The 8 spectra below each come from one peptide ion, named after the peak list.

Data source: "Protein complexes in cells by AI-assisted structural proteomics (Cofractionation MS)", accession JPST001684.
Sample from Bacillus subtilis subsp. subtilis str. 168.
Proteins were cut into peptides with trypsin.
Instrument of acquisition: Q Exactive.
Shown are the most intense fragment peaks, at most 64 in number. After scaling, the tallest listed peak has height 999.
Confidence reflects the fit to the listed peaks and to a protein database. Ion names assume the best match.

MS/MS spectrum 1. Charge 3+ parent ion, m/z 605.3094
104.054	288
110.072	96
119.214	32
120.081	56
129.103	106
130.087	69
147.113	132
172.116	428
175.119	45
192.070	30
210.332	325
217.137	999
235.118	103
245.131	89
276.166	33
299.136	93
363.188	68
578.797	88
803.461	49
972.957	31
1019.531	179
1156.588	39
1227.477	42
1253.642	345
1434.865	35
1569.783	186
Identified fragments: y(1) = 175.119, y(2) = 276.166, y(7) = 803.461, y(9) = 1019.531, y(10) = 1156.588, y(10)++ = 578.797, y(11) = 1253.642, y(15) = 1569.783, b(2) = 245.131, a(2) = 217.137, internal PH = 235.118, Imm-M = 104.054, Imm-H = 110.072
Top candidate: MLGGTTPHSETAEILTR, very likely, 90%
Chemical formula: C76H128N22O27S
Theoretical neutral mass: 1812.9040 Da
Mass error: +1.3 ppm
Bonds covered: 7 of 16
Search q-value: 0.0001
From protein: Uncharacterized protein YwdA (ywdA, P39609)
Residues: 37-53

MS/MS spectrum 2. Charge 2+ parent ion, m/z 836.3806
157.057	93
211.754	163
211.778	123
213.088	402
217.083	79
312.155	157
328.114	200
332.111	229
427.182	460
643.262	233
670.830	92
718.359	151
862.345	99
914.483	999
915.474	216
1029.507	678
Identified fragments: y(7) = 718.359, y(9) = 914.483, y(10) = 1029.507, y(13)++ = 670.830, b(2) = 217.083, b(3) = 332.111, b(6) = 643.262, internal DP = 213.088, internal PDV = 312.155, internal DDP = 328.114, internal DPDV = 427.182
Top candidate: TDDPDVDPVGSC[+71.0371]VGPK, very likely, 90%
From protein: Transcription termination/antitermination protein NusA (nusA, P32727)
Residues: 239-254

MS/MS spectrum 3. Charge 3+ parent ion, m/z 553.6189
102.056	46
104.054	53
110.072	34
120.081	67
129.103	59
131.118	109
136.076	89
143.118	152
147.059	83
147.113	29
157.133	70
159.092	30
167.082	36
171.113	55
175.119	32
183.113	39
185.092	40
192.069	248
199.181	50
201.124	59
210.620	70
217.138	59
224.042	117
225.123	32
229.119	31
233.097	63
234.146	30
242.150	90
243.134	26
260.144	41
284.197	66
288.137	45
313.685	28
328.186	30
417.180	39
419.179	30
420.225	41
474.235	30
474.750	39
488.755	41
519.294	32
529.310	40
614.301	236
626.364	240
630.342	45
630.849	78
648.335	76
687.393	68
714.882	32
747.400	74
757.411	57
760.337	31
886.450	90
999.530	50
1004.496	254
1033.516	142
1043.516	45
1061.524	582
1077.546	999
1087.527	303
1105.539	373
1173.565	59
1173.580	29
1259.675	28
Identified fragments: y(1) = 147.113, y(4) = 529.310, y(5) = 626.364, y(5)++ = 313.685, y(6) = 757.411, y(7) = 886.450, y(8) = 999.530, y(9) = 1173.580, b(2) = 242.150, y(1)-H2O = 129.103, b(2)-NH3 = 225.123, Imm-E = 102.056, Imm-M = 104.054
Top candidate: LQMIC[+71.0371]LEMPPREK, very likely, 90%
From protein: Uncharacterized protein YpfA (ypfA, P38491)
Residues: 81-93

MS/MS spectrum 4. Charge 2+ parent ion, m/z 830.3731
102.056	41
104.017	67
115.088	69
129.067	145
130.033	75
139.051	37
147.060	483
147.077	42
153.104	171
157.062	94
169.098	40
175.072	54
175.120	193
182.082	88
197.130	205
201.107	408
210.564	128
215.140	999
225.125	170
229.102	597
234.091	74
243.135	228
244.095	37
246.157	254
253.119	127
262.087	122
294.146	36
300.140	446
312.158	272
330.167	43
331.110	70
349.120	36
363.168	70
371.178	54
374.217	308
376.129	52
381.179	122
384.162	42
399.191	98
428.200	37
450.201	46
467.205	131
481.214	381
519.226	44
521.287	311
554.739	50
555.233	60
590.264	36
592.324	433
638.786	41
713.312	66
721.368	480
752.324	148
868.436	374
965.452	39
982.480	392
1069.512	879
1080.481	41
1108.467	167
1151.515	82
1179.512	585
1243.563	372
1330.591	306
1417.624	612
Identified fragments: y(1) = 175.120, y(2) = 246.157, y(3) = 374.217, y(4) = 521.287, y(5) = 592.324, y(6) = 721.368, y(7) = 868.436, y(8) = 982.480, y(9) = 1069.512, y(10) = 1243.563, y(11) = 1330.591, y(12) = 1417.624, b(2) = 243.135, b(3) = 330.167, y(8)-NH3 = 965.452, b(2)-H2O = 225.125, b(3)-H2O = 312.158, b(4)-H2O = 399.191, a(1) = 102.056, a(2) = 215.140, internal SS-CO = 147.077, internal SS-H2O = 157.062, internal SS = 175.072, internal SC[+71.0371]-CO = 234.091, internal SC[+71.0371] = 262.087, internal SSC[+71.0371]-H2O = 331.110, internal SSC[+71.0371] = 349.120, internal C[+71.0371]SN = 376.129
Top candidate: EISSC[+71.0371]SNFEAFQAR, very likely, 90%
From protein: Serine--tRNA ligase (serS, P37464)
Residues: 349-362

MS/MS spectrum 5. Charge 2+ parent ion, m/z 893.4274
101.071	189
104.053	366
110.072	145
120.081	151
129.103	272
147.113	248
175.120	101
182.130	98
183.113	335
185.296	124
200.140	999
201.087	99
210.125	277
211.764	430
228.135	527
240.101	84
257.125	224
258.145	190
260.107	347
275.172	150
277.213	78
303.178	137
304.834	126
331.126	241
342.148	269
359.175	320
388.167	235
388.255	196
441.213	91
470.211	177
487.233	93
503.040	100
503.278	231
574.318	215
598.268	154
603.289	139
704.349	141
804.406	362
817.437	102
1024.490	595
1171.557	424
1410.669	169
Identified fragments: y(1) = 147.113, y(2) = 275.172, y(3) = 388.255, y(4) = 503.278, y(5) = 574.318, y(7) = 804.406, y(9) = 1024.490, y(10) = 1171.557, b(2) = 228.135, b(3) = 359.175, b(4) = 487.233, y(1)-H2O = 129.103, y(2)-NH3 = 258.145, y(12)-NH3 = 1410.669, b(2)-H2O = 210.125, b(3)-NH3 = 342.148, b(4)-NH3 = 470.211, b(5)-NH3 = 598.268, a(1) = 101.071, a(2) = 200.140, internal EA = 201.087, internal QQ = 257.125, internal MQ = 260.107, internal MQQ = 388.167, Imm-M = 104.053, Imm-F = 120.081
Top candidate: QVMQQFGYTEADLQK, near certain, 99%
Chemical formula: C78H120N20O26S
Theoretical neutral mass: 1784.8403 Da
Mass error: -0.0 ppm
Bonds covered: 11 of 14
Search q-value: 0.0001

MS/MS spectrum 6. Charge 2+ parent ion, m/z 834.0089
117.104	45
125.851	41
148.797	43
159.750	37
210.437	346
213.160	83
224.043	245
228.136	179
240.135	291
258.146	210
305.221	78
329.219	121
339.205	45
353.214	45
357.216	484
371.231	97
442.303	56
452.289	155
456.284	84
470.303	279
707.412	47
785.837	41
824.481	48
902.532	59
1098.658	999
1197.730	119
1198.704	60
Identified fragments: y(9) = 902.532, y(11) = 1098.658, y(12) = 1197.730, b(3) = 258.146, b(4) = 357.216, b(5) = 470.303, y(4)-NH3 = 456.284, b(3)-H2O = 240.135, b(4)-H2O = 339.205, b(5)-H2O = 452.289, a(4) = 329.219, a(5) = 442.303, internal VI = 213.160, internal VQ = 228.136
Top candidate: GTVVIVPVAGVTTVVQK, very likely, 90%
Chemical formula: C76H135N19O22
Theoretical neutral mass: 1666.0029 Da
Mass error: +0.2 ppm
Bonds covered: 5 of 16
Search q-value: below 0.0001
From protein: Potassium transporter KimA (kimA, P96589)
Residues: 473-489

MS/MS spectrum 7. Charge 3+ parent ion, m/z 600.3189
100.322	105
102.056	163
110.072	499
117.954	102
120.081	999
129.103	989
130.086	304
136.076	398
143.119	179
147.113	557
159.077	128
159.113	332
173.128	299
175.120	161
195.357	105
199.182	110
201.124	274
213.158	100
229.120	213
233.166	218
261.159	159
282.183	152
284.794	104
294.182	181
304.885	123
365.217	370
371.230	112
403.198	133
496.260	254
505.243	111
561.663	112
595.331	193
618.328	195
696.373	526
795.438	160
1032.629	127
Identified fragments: y(1) = 147.113, y(2) = 294.182, y(3) = 365.217, y(4) = 496.260, y(5) = 595.331, y(6) = 696.373, y(7) = 795.438, b(4) = 505.243, b(5) = 618.328, y(1)-H2O = 129.103, y(1)-NH3 = 130.086, internal AS = 159.077, internal VT-CO = 173.128, internal VT = 201.124, internal DI = 229.120, Imm-F = 120.081
Top candidate: FKNDIIDASVTVMAFK, near certain, 99%
Chemical formula: C82H131N19O24S
Theoretical neutral mass: 1797.9335 Da
Mass error: +0.8 ppm
Bonds covered: 9 of 15
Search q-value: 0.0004
From protein: DNA primase (dnaG, P05096)
Residues: 358-373

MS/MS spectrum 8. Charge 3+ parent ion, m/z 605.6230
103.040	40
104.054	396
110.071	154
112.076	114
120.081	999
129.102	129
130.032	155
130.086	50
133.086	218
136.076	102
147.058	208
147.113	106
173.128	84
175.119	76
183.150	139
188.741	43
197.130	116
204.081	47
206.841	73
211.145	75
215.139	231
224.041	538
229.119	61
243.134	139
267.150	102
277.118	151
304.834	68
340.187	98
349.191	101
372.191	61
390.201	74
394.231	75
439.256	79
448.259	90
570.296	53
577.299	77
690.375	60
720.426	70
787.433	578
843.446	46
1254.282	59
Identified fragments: y(1) = 147.113, y(3) = 349.191, y(4) = 448.259, y(5) = 577.299, y(6) = 690.375, y(7) = 787.433, b(2) = 243.134, b(3) = 390.201, y(1)-H2O = 129.102, y(1)-NH3 = 130.086, b(3)-H2O = 372.191, a(2) = 215.139, internal PI-CO = 183.150, internal PI = 211.145, internal EV = 229.119, internal FE = 277.118, internal PIE = 340.187, internal PIEV = 439.256, internal PIEVM = 570.296, Imm-M = 104.054, Imm-F = 120.081
Top candidate: EIFFEGC[+71.0371]MPIEVMAK, very likely, 90%
From protein: Methylenetetrahydrofolate--tRNA-(uracil-5-)-methyltransferase TrmFO (trmFO, P39815)
Residues: 220-234